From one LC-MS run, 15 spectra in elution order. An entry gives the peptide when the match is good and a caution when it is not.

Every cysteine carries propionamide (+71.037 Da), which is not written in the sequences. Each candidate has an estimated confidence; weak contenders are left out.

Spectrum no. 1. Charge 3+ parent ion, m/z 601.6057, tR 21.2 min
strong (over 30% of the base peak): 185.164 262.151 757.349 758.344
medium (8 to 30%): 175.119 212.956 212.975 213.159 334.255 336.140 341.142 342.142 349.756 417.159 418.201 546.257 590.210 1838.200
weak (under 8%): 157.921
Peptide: LVAGEM(+15.99)GQNEPDQGGQ(+0.98)R
Confidence in the match: fairly confident
Precursor mass error: +2.9 ppm
Annotated peaks:
m/z 175.119: y1
m/z 418.201: y4
m/z 546.257: y5
m/z 758.344: y7
m/z 213.159: b2
m/z 185.164: a2
m/z 341.142: int NEP

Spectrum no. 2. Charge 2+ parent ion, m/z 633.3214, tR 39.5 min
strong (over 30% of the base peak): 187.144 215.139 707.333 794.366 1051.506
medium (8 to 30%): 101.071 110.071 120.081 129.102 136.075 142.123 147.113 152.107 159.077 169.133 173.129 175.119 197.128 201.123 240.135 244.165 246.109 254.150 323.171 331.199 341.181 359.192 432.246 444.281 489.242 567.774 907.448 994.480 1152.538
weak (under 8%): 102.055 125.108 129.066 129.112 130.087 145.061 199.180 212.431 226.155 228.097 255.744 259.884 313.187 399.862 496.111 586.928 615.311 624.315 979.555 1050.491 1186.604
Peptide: LTGSLSGW(+31.99)TSPK
Confidence in the match: fairly confident
Precursor mass error: -1.3 ppm
Annotated peaks:
m/z 147.113: y1
m/z 244.165: y2
m/z 331.199: y3
m/z 432.246: y4
m/z 707.333: y6
m/z 794.366: y7
m/z 907.448: y8
m/z 994.480: y9
m/z 1051.506: y10
m/z 1152.538: y11
m/z 215.139: b2
m/z 359.192: b4
m/z 129.102: y1-H2O
m/z 130.087: y1-NH3
m/z 226.155: y2-H2O
m/z 313.187: y3-H2O
m/z 567.774: y11-H2O^2
m/z 197.128: b2-H2O
m/z 254.150: b3-H2O
m/z 341.181: b4-H2O
m/z 187.144: a2
m/z 624.315: parent-H2O^2
m/z 145.061: int GS
m/z 159.077: int TG
m/z 173.129: int SL-CO
m/z 201.123: int SL
m/z 228.097: int TGS-H2O
m/z 246.109: int TGS

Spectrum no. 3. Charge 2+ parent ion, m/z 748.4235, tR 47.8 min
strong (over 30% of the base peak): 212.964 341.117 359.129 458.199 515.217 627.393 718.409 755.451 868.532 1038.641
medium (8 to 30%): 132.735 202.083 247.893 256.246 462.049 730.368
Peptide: (+43.01)-NSNVGLIQLNRPK
Confidence in the match: fairly confident
Precursor mass error: +3.9 ppm
Annotated peaks:
m/z 627.393: y5
m/z 755.451: y6
m/z 868.532: y7
m/z 1038.641: y9
m/z 359.129: b3
m/z 458.199: b4
m/z 515.217: b5
m/z 341.117: b3-H2O
m/z 202.083: int SN

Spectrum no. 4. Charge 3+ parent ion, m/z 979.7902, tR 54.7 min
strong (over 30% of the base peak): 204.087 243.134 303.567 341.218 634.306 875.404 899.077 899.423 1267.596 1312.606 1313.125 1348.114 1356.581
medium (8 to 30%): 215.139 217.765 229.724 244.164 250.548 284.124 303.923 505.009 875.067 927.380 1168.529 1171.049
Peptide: unidentified

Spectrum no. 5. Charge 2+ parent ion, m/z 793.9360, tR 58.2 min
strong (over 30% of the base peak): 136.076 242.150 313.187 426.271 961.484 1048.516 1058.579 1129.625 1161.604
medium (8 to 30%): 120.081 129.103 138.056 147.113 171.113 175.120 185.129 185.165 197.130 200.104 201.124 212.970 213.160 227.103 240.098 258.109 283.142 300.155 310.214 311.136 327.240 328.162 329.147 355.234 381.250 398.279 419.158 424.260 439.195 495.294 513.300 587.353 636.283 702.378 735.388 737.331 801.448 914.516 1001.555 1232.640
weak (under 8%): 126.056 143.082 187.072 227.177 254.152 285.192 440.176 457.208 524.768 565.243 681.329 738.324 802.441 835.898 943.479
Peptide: LGALALSPEGSTSLE(+14.02)K
Confidence in the match: leaning
Annotated peaks:
m/z 147.113: y1
m/z 735.388: y7
m/z 961.484: y9
m/z 1048.516: y10
m/z 524.768: y10^2
m/z 1161.604: y11
m/z 1232.640: y12
m/z 171.113: b2
m/z 242.150: b3
m/z 355.234: b4
m/z 426.271: b5
m/z 129.103: y1-H2O
m/z 943.479: y9-H2O
m/z 327.240: a4
m/z 398.279: a5
m/z 313.187: int GALA

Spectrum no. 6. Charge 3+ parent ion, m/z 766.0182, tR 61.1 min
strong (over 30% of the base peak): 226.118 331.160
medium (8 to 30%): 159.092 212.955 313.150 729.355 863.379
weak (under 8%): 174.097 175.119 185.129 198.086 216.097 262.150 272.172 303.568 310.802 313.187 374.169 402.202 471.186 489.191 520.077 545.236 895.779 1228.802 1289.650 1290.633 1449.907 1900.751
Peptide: ALQSGSANPGSFTAWDSGSAAPGAS at M+2
Confidence in the match: tentative
Annotated peaks:
m/z 331.160: y4
m/z 402.202: y5
m/z 185.129: b2
m/z 313.187: b3
m/z 729.355: b8
m/z 216.097: y3-H2O
m/z 313.150: y4-H2O
m/z 226.118: int APG
m/z 159.092: immonium W

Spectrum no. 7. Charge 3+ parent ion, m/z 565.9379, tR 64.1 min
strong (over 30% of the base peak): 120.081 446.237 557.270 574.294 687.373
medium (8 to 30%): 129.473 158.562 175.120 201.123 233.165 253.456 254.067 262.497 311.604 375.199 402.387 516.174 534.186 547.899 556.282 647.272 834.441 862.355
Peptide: Q(+0.98)M(+15.99)EQISQFLQAAER
Confidence in the match: tentative
Next best: QM(+15.99)EQ(+0.98)ISQFLQAAER, doubtful
Too few site-determining ions to place the modification firmly.
Annotated peaks (first sequence):
m/z 175.120: y1
m/z 375.199: y3
m/z 446.237: y4
m/z 574.294: y5
m/z 687.373: y6
m/z 834.441: y7
m/z 534.186: b4
m/z 647.272: b5
m/z 862.355: b7
m/z 556.282: y5-H2O
m/z 557.270: y5-NH3
m/z 516.174: b4-H2O
m/z 201.123: int IS
m/z 120.081: immonium F

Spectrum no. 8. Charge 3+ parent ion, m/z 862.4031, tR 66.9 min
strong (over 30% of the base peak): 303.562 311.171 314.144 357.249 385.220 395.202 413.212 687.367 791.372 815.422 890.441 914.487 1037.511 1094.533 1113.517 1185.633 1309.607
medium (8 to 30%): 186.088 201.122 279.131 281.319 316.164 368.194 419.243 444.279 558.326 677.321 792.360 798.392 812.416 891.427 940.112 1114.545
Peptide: TVDKAPEAWDYSQGFVNEEMIR
Confidence in the match: fairly confident
Precursor mass error: -1.1 ppm
Annotated peaks:
m/z 419.243: y3
m/z 677.321: y5
m/z 791.372: y6
m/z 890.441: y7
m/z 1037.511: y8
m/z 1094.533: y9
m/z 1309.607: y11
m/z 201.122: b2
m/z 812.416: b8
m/z 1113.517: b10

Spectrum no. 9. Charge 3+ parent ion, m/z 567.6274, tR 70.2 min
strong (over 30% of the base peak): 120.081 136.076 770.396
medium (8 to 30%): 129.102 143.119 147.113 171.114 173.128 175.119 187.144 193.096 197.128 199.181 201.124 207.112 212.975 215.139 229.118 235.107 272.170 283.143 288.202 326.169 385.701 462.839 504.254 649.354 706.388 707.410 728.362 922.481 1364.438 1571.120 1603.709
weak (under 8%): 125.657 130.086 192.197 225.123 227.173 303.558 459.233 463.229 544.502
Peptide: LPHDVVNFEIELM(+15.99)K at M+1
Confidence in the match: doubtful
Next best: KKPPM(+15.99)NSMRGGMPPR at M+1, doubtful; KKPPMNSM(+15.99)RGGMPPR at M+1, doubtful; KKPPMNSMRGGM(+15.99)PPR at M+1, doubtful
Annotated peaks (first sequence):
m/z 147.113: y1
m/z 649.354: y5
m/z 463.229: b4
m/z 922.481: b8
m/z 129.102: y1-H2O
m/z 130.086: y1-NH3
m/z 120.081: immonium F

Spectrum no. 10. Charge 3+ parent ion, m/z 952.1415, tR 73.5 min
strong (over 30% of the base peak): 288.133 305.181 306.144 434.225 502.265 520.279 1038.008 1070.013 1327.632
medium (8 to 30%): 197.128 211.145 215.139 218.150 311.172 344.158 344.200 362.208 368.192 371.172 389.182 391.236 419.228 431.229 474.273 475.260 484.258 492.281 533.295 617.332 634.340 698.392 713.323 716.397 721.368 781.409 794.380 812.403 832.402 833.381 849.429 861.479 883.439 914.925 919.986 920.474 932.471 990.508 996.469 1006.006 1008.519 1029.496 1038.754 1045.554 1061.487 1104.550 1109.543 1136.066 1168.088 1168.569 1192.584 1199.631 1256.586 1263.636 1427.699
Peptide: ASFITPVPGGVGPM(+15.99)TVAMLM(+31.99)QSTVESAK
Confidence in the match: tentative
Next best: ASFITPVPGGVGPMTVAM(+31.99)LM(+15.99)QSTVESAK, doubtful; ASFITPVPGGVGPM(+15.99)TVAM(+31.99)LMQSTVESAK, doubtful
Too few site-determining ions to place the modification firmly.
Annotated peaks (first sequence):
m/z 218.150: y2
m/z 305.181: y3
m/z 434.225: y4
m/z 533.295: y5
m/z 634.340: y6
m/z 721.368: y7
m/z 849.429: y8
m/z 1256.586: y11
m/z 1327.632: y12
m/z 914.925: y17^2
m/z 1070.013: y21^2
m/z 1168.088: y23^2
m/z 306.144: b3
m/z 419.228: b4
m/z 520.279: b5
m/z 617.332: b6
m/z 716.397: b7
m/z 832.402: y8-NH3
m/z 1038.008: y21-CH4SO^2
m/z 1061.487: y21-NH3^2
m/z 1136.066: y23-CH4SO^2
m/z 288.133: b3-H2O
m/z 502.265: b5-H2O
m/z 698.392: b7-H2O
m/z 391.236: a4
m/z 492.281: a5
m/z 1427.699: parent^2
m/z 197.128: int PV
m/z 215.139: int IT
m/z 311.172: int VPGG
m/z 344.200: int FIT-H2O
m/z 362.208: int FIT
m/z 368.192: int PGGVG

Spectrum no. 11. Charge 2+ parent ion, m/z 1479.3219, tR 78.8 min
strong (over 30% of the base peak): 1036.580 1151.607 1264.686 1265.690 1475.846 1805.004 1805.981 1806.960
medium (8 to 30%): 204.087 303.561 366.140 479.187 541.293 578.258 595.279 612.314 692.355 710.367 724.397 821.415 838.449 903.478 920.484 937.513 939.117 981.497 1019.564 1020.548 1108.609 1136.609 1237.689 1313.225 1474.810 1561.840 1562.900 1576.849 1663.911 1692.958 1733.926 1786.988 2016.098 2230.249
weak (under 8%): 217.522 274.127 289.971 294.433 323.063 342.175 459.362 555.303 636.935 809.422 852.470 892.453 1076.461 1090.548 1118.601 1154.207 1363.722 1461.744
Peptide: KPTGGPSVQEGLLPISTAAPLTLGNNQVVP at M+2
Confidence in the match: doubtful
Next best: KPTGGPSVQEGLLPISTAAPLTLGNN(+0.98)QVVP at M+1, doubtful; KPTGGPSVQEGLLPISTAAPLTLGN(+0.98)NQVVP at M+1, doubtful; KPTGGPSVQEGLLPISTAAPLTLGNNQ(+0.98)VVP at M+1, doubtful
Deamidation and a 13C precursor both add about 1 Da.
Annotated peaks (first sequence):
m/z 724.397: b8
m/z 852.470: b9
m/z 981.497: b10
m/z 1151.607: b12
m/z 1264.686: b13
m/z 1474.810: b15
m/z 1561.840: b16
m/z 1733.926: b18
m/z 1805.004: b19
m/z 1036.580: y10-H2O
m/z 1576.849: y16-H2O
m/z 1786.988: b19-H2O
m/z 342.175: int NQV
m/z 541.293: int PISTAA
m/z 1265.690: b13+i

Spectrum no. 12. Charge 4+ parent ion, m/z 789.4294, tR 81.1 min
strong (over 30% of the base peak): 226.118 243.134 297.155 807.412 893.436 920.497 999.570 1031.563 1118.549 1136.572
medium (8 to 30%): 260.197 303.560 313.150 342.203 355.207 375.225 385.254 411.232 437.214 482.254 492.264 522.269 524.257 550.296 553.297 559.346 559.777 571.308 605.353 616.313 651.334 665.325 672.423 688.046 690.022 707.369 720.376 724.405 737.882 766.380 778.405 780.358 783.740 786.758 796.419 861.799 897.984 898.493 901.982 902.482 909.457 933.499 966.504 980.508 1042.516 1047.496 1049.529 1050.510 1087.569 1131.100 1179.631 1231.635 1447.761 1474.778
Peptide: LEVAASPGAPAQPVAM(+15.99)SLSADKFQVLLADLK at M+1
Confidence in the match: fairly confident
Annotated peaks:
m/z 260.197: y2
m/z 375.225: y3
m/z 559.346: y5
m/z 672.423: y6
m/z 724.405: y13^2
m/z 897.984: y16^2
m/z 933.499: y17^2
m/z 1031.563: y19^2
m/z 688.046: y19^3
m/z 1131.100: y21^2
m/z 1179.631: y22^2
m/z 786.758: y22^3
m/z 861.799: y25^3
m/z 243.134: b2
m/z 342.203: b3
m/z 571.308: b6
m/z 796.419: b9
m/z 1447.761: b29^2
m/z 999.570: y19-CH4SO^2
m/z 553.297: b6-H2O
m/z 707.369: b8-H2O
m/z 778.405: b9-H2O
m/z 226.118: int PGA
m/z 297.155: int PAQ
m/z 313.150: int ASPG
m/z 522.269: int PGAPAQ
m/z 898.493: y16^2+i

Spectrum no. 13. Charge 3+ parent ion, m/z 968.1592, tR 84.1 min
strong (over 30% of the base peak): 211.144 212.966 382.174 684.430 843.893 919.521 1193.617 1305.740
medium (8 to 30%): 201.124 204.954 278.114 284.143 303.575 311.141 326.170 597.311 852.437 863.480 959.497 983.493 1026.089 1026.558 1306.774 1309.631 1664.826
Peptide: no confident match

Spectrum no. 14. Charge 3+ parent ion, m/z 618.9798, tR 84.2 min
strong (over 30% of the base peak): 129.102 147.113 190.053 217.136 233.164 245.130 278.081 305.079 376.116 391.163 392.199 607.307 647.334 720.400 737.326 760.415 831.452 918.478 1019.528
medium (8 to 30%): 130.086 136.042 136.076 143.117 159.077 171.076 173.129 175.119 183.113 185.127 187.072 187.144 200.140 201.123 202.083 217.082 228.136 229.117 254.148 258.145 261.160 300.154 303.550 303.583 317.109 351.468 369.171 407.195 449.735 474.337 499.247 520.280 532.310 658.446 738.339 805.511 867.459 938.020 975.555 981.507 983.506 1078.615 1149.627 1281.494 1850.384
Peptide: M(+31.99)NLFQAVTSALDNSLAK
Confidence in the match: fairly confident
Precursor mass error: -0.9 ppm
Annotated peaks:
m/z 147.113: y1
m/z 532.310: y5
m/z 647.334: y6
m/z 760.415: y7
m/z 831.452: y8
m/z 918.478: y9
m/z 1019.528: y10
m/z 278.081: b2
m/z 391.163: b3
m/z 737.326: b6
m/z 129.102: y1-H2O
m/z 130.086: y1-NH3
m/z 200.140: y2-H2O
m/z 201.123: y2-NH3
m/z 258.145: y5-NH3^2
m/z 136.042: a1
m/z 300.154: int ALD
m/z 317.109: int DNS

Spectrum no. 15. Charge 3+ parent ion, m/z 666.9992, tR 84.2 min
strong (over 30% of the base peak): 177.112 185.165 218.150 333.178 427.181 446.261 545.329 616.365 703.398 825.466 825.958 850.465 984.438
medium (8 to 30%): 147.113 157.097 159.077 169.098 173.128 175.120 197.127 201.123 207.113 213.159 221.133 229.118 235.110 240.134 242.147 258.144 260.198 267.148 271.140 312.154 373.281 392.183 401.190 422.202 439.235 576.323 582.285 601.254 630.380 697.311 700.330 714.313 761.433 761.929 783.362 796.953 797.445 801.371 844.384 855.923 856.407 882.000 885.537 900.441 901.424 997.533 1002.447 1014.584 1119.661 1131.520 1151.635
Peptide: VGNPAE(+14.02)DFGTFFSAVIDAK
Confidence in the match: fairly confident
Precursor mass error: +1.2 ppm
Annotated peaks:
m/z 147.113: y1
m/z 218.150: y2
m/z 333.178: y3
m/z 446.261: y4
m/z 545.329: y5
m/z 616.365: y6
m/z 703.398: y7
m/z 850.465: y8
m/z 997.533: y9
m/z 157.097: b2
m/z 271.140: b3
m/z 582.285: b6
m/z 697.311: b7
m/z 844.384: b8
m/z 1002.447: b10
m/z 201.123: y2-NH3
m/z 855.923: y16-H2O^2
m/z 856.407: y16-NH3^2
m/z 422.202: b5-NH3
m/z 984.438: b10-H2O
m/z 1131.520: b11-H2O
m/z 159.077: int GT
m/z 169.098: int PA
m/z 185.165: int VI-CO
m/z 207.113: int FS-CO
m/z 213.159: int VI
m/z 229.118: int ID
m/z 235.110: int FS
m/z 240.134: int SAV-H2O
m/z 258.144: int SAV
m/z 312.154: int PAE(+14.02)
m/z 427.181: int PAE(+14.02)D

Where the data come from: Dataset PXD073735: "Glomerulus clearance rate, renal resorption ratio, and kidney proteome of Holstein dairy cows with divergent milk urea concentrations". This one is from Bos taurus. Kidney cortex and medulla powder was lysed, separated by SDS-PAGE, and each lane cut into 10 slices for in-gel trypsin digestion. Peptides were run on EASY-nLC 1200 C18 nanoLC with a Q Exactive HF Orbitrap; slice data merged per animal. Sample details: strain: German Holstein; material: kidney cortex and medulla; medium: total mixed ration, 15% crude protein. The digesting enzyme was trypsin. Acquisition was done on Q Exactive HF.